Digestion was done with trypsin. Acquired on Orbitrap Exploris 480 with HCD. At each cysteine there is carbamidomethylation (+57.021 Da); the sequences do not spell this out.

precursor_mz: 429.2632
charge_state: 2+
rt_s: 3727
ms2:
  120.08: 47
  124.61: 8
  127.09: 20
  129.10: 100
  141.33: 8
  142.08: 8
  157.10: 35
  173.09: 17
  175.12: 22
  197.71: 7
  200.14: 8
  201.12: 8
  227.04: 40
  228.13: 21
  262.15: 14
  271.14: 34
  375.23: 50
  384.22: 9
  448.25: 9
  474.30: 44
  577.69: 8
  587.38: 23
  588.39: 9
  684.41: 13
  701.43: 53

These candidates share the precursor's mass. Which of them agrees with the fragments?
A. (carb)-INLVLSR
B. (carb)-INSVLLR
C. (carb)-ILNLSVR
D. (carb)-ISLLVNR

Option A: (carb)-INLVLSR.

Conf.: 0.90
Peak annotations: 175.12 is y1 +R, 262.15 is y2 +S, 375.23 is y3 +L, 474.30 is y4 +V, 587.38 is y5 +L, 701.43 is y6 +N, 157.10 is b1 +(carb)-I, 271.14 is b2 +N, 384.22 is b3 +L, 684.41 is y6-NH3, 129.10 is a1, 200.14 is internal NL-CO, 201.12 is internal LS, 228.13 is internal NL